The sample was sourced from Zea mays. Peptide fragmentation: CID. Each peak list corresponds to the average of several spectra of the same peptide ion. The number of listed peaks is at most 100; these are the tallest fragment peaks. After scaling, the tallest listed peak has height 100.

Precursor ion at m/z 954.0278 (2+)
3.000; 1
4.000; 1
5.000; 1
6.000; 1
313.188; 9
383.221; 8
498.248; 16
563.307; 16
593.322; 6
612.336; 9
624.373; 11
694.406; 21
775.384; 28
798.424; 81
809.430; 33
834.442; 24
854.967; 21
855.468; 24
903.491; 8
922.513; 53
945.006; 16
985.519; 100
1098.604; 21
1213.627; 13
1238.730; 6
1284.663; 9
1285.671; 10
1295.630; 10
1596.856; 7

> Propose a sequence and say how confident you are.
TPIPTLADIPLPDSSLTR
Chance of being right: 99%

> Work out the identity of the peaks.
  383.22 int. PTLA
  498.25 int. PTLAD
  563.31 y(5)
  694.41 b(7)
  775.38 y(7)
  798.42 y(15)²⁺
  809.43 b(8)
  854.97 y(16)²⁺
  855.47 y(16)²⁺ isotope
  903.49 y(17)²⁺
  922.51 b(9)
  945.01 precursor-H2O²⁺
  985.52 y(9)
  1098.60 y(10)
  1213.63 y(11)
  1284.66 y(12)
  1285.67 y(12) isotope

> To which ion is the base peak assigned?
Identity of m/z 985.519: y(9) - the last 9 residues (PLPDSSLTR), charge 1+.

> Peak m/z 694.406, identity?
The peak at m/z 694.406 belongs to b(7), i.e. the first 7 residues (TPIPTLA), charge 1+.

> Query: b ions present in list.
b7, b8 and b9.